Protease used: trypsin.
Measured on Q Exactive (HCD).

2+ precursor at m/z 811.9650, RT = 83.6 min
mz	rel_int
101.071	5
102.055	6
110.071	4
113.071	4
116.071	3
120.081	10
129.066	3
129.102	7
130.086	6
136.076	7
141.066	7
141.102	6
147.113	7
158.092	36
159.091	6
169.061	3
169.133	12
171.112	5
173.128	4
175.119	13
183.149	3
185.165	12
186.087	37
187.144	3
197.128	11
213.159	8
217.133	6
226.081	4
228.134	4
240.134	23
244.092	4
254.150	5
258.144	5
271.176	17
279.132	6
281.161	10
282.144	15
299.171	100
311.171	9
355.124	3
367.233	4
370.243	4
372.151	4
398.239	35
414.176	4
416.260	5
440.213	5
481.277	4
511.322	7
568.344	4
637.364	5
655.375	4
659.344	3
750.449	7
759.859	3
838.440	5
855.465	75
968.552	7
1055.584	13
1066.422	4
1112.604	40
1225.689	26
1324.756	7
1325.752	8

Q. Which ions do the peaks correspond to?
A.
- 101.071: imm Q
- 102.055: imm E
- 158.092: a2
- 169.061: b2-NH3
- 169.133: int. PV-CO
- 171.112: int. IG
- 175.119: y1
- 185.165: int. LV-CO
- 186.087: b2
- 197.128: int. PV
- 213.159: int. LV
- 226.081: int. NE-H2O
- 240.134: int. IGS-H2O
- 244.092: int. NE
- 258.144: int. IGS
- 271.176: a3
- 281.161: b3-H2O
- 282.144: b3-NH3
- 299.171: b3
- 311.171: int. PVN
- 370.243: a4
- 372.151: int. NEQ
- 398.239: b4
- 416.260: y3
- 440.213: int. PVNE
- 511.322: b5
- 568.344: b6
- 637.364: b7-H2O
- 655.375: b7
- 659.344: y5
- 750.449: b8-H2O
- 838.440: y7-NH3
- 855.465: y7
- 968.552: y8
- 1055.584: y9
- 1112.604: y10
- 1225.689: y11
- 1324.756: y12
- 1325.752: y12 13C

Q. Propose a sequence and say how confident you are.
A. NALVIGSIPVNEQLR
Certainty: confident

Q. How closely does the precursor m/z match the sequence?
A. Calculated m/z 811.9649 implies an error of +0.2 ppm.

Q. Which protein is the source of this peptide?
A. ATP-dependent RNA helicase (Bm6864, A0A0K0JPY6), residues 317 to 331.